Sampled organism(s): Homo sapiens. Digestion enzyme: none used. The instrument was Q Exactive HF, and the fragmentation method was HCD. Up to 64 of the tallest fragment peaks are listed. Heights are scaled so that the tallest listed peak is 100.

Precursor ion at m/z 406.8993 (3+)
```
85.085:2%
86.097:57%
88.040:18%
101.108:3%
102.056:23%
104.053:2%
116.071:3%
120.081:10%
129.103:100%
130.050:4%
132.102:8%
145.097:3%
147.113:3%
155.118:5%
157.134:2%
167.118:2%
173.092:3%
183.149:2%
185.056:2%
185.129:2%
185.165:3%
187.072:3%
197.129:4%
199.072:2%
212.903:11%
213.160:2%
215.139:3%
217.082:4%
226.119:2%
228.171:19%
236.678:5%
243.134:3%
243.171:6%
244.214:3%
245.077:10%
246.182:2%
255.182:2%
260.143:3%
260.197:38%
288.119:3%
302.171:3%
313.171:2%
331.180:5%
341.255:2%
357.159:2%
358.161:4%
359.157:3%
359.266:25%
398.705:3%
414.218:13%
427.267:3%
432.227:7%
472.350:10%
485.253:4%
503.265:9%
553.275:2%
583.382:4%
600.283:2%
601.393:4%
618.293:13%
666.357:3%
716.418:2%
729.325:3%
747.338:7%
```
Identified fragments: {"132.102": "y1 +L", "260.197": "y2 +K", "359.266": "y3 +V", "472.350": "y4 +I", "236.678": "y4++", "601.393": "y5 +E", "716.418": "y6 +D", "260.143": "b2 +KM", "331.180": "b3 +A", "432.227": "b4 +T", "503.265": "b5 +A", "618.293": "b6 +D", "747.338": "b7 +E", "243.171": "y2-NH3", "341.255": "y3-H2O", "583.382": "y5-H2O", "313.171": "b3-H2O", "414.218": "b4-H2O", "485.253": "b5-H2O", "243.134": "b5-H2O++", "600.283": "b6-H2O", "729.325": "b7-H2O", "101.108": "a1", "145.097": "int. AT-CO", "173.092": "int. AT", "185.165": "int. IV-CO", "187.072": "int. AD", "213.160": "int. IV", "217.082": "int. DE-CO", "228.171": "int. VK", "245.077": "int. DE", "288.119": "int. TAD", "358.161": "int. DEI", "359.157": "int. ATAD", "86.097": "L/I immonium", "88.040": "D immonium", "102.056": "E immonium", "104.053": "M immonium"}
Interpretation: KMATADEIVKL - 0.99
Calculated monoisotopic mass: 1217.6690 Da; Bond coverage: 9 of 10; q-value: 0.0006; From protein: Triokinase/FMN cyclase (TKFC, Q3LXA3); Protein positions: 230-240; Protein's organism: Homo sapiens; Neutral mass: 1217.676 Da; Residues the ladder does not order: K1-M2